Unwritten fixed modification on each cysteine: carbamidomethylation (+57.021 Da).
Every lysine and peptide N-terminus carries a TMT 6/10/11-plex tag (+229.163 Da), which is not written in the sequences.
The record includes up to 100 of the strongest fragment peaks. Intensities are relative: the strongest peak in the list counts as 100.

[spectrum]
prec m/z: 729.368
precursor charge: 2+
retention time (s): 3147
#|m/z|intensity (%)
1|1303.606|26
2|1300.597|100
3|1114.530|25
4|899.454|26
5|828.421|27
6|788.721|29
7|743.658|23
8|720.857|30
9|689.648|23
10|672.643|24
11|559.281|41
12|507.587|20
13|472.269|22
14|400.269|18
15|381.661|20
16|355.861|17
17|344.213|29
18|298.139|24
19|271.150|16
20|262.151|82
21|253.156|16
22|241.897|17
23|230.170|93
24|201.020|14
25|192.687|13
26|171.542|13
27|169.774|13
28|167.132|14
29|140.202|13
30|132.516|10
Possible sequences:
  NQGNQGAPAESR (fairly confident, 90%)
Molecular formula: C55[13C]4H97N20[15N]O22; Backbone bonds with an ion: 5 of 11; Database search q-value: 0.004; Protein match: Protocadherin-12 (PCDH12, Q9NPG4); Taxon: Homo sapiens; Neutral mass: 1456.721 Da; Order not shown by the fragments: G3-G6, P8-E10, S11-R12
Interpreted peaks:
  262.15 y2
  559.28 y5
  1114.53 y11
  344.21 b1
  472.27 b2
  828.42 b6
  899.45 b7
  720.86 prec-NH3++
  298.14 int(PAE)
  230.17 whole tag

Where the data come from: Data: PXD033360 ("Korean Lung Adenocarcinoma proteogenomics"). Organism(s): Homo sapiens. Proteolysis was carried out with trypsin. These are HCD spectra acquired on Q Exactive.